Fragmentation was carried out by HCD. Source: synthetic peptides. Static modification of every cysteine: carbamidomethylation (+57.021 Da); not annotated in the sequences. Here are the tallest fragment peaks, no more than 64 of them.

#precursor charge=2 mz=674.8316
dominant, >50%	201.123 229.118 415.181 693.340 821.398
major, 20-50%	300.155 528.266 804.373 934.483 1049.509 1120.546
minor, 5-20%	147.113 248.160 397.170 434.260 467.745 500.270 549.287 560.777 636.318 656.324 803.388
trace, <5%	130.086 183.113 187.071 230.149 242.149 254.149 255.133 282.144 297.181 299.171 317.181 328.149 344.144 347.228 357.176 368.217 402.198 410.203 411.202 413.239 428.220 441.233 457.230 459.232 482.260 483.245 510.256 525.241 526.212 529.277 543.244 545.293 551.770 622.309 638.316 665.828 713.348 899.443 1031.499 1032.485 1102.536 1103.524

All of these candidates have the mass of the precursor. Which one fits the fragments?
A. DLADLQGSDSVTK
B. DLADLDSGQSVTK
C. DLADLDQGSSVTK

DLADLQGSDSVTK, candidate A.

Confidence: 0.99
Fragment annotation: 147.113 (y1), 248.160 (y2), 347.228 (y3), 434.260 (y4), 549.287 (y5), 636.318 (y6), 693.340 (y7), 821.398 (y8), 411.202 (y8(2+)), 934.483 (y9), 467.745 (y9(2+)), 1049.509 (y10), 1120.546 (y11), 560.777 (y11(2+)), 229.118 (b2), 300.155 (b3), 415.181 (b4), 528.266 (b5), 656.324 (b6), 713.348 (b7), 130.086 (y1-NH3), 230.149 (y2-H2O), 803.388 (y8-H2O), 804.373 (y8-NH3), 402.198 (y8-H2O(2+)), 459.232 (y9-NH3(2+)), 1031.499 (y10-H2O), 1032.485 (y10-NH3), 1102.536 (y11-H2O), 1103.524 (y11-NH3), 551.770 (y11-H2O(2+)), 282.144 (b3-H2O), 397.170 (b4-H2O), 510.256 (b5-H2O), 638.316 (b6-H2O), 201.123 (a2), 500.270 (a5), 665.828 (parent-H2O(2+)), 187.071 (internal AD), 242.149 (internal LQ), 299.171 (internal LQG), 357.176 (internal DLQ), 413.239 (internal LADL)